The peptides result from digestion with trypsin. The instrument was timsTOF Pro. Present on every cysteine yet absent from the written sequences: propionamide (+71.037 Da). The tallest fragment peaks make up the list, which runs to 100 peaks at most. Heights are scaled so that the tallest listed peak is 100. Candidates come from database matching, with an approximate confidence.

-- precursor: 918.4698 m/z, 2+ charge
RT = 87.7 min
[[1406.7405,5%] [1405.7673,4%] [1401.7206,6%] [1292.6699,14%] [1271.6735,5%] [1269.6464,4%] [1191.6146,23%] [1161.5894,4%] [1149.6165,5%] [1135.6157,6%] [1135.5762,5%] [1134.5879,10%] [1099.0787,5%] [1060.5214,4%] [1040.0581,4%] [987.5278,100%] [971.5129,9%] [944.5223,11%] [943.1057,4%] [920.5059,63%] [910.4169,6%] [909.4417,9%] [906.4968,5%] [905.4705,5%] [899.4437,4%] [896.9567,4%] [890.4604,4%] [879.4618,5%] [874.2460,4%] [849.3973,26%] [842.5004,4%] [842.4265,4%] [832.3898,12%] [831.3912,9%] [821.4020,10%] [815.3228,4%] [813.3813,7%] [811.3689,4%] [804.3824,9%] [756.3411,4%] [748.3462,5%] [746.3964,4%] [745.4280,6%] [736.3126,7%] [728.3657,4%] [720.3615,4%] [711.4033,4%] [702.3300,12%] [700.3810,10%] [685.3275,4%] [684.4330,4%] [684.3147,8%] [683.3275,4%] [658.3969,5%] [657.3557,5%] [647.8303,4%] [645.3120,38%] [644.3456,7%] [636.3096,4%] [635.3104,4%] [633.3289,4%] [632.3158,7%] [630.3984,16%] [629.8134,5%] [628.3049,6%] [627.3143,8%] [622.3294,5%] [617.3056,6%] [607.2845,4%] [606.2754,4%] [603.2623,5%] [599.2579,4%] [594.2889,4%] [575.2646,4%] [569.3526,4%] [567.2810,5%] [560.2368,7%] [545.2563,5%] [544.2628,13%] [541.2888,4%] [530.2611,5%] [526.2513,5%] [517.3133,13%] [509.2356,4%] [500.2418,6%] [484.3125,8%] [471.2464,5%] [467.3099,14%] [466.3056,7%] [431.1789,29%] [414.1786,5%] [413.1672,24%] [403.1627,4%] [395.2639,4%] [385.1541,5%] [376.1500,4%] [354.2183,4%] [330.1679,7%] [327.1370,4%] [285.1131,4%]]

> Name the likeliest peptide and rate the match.
DVSELTGFPEMLGGR(+0.98)VK - 90%

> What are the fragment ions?
330.1679 -> int(SEL), 413.1672 -> b4-H2O, 431.1789 -> b4, 517.3133 -> y5, 526.2513 -> b5-H2O, 544.2628 -> b5, 630.3984 -> y6, 645.3120 -> b6, 684.3147 -> b7-H2O, 702.3300 -> b7, 821.4020 -> a8, 831.3912 -> b8-H2O, 849.3973 -> b8, 890.4604 -> y8, 909.4417 -> p-H2O(2+), 987.5278 -> y9, 1134.5879 -> y10, 1191.6146 -> y11, 1292.6699 -> y12, 1405.7673 -> y13

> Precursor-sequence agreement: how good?
The deviation from the calculated m/z of 918.4640 is +6.3 ppm.

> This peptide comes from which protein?
Bifunctional purine biosynthesis protein ATIC (ATIC, P31939), residues 50 to 66.

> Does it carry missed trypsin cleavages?
It has none.

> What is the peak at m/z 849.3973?
m/z 849.3973 is identified as b8, representing the first 8 residues (DVSELTGF), charge 1+.